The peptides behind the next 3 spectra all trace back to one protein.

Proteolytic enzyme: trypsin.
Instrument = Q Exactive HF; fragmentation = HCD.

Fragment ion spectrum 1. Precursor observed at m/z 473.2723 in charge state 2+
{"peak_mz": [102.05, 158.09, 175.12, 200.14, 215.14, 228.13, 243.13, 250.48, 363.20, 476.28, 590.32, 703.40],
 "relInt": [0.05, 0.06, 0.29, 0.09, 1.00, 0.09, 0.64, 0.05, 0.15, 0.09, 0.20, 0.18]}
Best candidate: IEINLSTR
Conf.: very strong
Next best: nothing close
Matched peaks: [(102.05, "immonium E"), (158.09, "y1-NH3"), (175.12, "y1"), (200.14, "int IN-CO"), (215.14, "a2"), (228.13, "int IN"), (243.13, "b2"), (363.20, "y3"), (476.28, "y4"), (590.32, "y5"), (703.40, "y6")]

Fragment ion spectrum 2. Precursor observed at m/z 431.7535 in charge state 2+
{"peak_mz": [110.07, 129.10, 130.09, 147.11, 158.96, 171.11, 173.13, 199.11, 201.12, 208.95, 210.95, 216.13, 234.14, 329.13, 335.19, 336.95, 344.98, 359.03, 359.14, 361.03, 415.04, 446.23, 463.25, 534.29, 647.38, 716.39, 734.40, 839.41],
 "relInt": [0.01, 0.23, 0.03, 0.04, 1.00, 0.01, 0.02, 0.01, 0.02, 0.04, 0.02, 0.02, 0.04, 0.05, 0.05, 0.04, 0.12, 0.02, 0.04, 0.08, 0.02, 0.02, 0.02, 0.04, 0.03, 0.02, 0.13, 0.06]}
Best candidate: KSLAQTSK
Conf.: very strong
Next best: nothing close
Matched peaks: [(129.10, "y1-H2O"), (130.09, "y1-NH3"), (147.11, "y1"), (199.11, "b2-NH3"), (216.13, "b2"), (234.14, "y2"), (335.19, "y3"), (446.23, "y4-NH3"), (463.25, "y4"), (534.29, "y5"), (647.38, "y6"), (716.39, "b7"), (734.40, "y7")]

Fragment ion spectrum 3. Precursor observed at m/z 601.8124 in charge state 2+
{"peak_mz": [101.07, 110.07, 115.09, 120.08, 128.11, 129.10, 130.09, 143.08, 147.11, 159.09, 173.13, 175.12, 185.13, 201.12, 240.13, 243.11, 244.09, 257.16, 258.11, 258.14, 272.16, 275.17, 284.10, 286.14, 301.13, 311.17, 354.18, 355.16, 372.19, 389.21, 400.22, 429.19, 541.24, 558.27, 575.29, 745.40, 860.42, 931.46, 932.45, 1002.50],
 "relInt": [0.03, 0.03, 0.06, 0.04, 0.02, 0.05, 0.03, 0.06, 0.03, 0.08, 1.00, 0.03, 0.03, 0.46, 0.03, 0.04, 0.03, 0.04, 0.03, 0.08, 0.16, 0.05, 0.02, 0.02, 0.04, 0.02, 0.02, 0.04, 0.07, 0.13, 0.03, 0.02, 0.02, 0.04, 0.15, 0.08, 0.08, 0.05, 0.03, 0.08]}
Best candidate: SLAADGIWNQK
Conf.: strong
Next best: nothing close
Matched peaks: [(101.07, "immonium Q"), (115.09, "int AA-CO"), (129.10, "y1-H2O"), (130.09, "y1-NH3"), (143.08, "int AA"), (147.11, "y1"), (159.09, "immonium W"), (173.13, "a2"), (185.13, "int LA"), (201.12, "b2"), (243.11, "int NQ"), (244.09, "int ADG"), (257.16, "y2-H2O"), (258.11, "int AAD"), (258.14, "y2-NH3"), (272.16, "b3"), (275.17, "y2"), (286.14, "int DGI"), (301.13, "int WN"), (372.19, "y3-NH3"), (389.21, "y3"), (429.19, "int WNQ"), (558.27, "y4-NH3"), (575.29, "y4"), (745.40, "y6"), (860.42, "y7"), (931.46, "y8"), (1002.50, "y9")]

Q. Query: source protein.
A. NACHT, LRR and PYD domains-containing protein 3 (Nlrp3, Q8R4B8).

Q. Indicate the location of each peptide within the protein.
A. KSLAQTSK (426-433), SLAADGIWNQK (467-477), IEINLSTR (651-658).

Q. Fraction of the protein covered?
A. The covered part amounts to 27 of 1033 residues (3%).